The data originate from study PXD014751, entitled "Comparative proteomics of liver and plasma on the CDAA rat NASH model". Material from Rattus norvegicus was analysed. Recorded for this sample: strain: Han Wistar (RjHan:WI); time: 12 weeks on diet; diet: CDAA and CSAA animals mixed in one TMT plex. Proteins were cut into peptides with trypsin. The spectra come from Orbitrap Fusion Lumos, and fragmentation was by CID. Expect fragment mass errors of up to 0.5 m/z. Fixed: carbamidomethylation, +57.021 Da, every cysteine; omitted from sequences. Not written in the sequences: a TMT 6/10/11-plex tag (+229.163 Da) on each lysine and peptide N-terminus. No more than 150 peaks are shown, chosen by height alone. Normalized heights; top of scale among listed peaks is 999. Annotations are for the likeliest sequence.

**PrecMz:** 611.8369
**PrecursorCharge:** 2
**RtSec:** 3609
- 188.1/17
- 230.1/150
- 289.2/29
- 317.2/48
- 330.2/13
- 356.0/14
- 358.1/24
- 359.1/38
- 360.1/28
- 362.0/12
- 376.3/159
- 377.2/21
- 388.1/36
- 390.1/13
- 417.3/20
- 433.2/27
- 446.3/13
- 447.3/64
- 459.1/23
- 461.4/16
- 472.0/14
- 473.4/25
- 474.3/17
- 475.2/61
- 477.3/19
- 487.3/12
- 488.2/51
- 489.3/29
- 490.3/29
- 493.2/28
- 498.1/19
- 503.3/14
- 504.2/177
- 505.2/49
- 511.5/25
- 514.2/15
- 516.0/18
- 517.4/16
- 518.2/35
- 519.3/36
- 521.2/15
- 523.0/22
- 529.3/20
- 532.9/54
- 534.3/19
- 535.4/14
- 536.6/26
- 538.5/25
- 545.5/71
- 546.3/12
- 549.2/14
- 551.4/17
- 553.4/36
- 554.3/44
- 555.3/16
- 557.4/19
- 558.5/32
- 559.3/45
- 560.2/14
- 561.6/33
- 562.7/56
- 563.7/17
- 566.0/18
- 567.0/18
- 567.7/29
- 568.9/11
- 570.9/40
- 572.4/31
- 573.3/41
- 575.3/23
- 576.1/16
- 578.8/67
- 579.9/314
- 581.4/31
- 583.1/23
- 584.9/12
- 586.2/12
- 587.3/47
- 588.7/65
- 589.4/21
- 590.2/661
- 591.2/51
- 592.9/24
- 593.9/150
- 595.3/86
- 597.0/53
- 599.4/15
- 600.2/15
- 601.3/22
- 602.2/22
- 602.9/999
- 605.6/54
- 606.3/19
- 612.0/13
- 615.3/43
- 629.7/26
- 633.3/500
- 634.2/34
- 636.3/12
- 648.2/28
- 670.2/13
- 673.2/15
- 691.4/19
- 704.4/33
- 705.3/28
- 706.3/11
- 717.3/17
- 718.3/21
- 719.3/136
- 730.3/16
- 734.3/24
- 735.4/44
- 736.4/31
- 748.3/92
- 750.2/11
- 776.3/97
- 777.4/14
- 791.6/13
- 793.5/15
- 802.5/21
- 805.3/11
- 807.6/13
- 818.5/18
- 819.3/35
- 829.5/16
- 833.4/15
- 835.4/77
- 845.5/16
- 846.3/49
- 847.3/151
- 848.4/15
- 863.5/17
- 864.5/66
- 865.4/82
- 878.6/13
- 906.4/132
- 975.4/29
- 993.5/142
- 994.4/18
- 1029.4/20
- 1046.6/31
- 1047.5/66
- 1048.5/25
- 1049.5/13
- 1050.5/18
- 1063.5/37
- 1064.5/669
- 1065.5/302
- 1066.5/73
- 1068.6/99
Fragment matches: y1 376.3 | y3 504.2 | y4 633.3 | y5 748.3 | y6 835.4 | y7 906.4 | b2 388.1 | b3 475.2 | b4 590.2 | b5 719.3 | b6 776.3 | b7 847.3 | a1 289.2 | parent-18(2+) 602.9 | y1+i 377.2 | y3+i 505.2 | b4+i 591.2 | y4+i 634.2 | b6+i 777.4 | b7+i 848.4
Candidate: SASDEGAK (confidence 0.99)
Elemental formula: C45[13C]8H89N11[15N]2O19
Monoisotopic mass: 1221.6607 Da
Share of listed intensity explained: 40%
Cleavages seen: 7 of 7
Taxon: Rattus norvegicus
Measured neutral mass: 1221.659 Da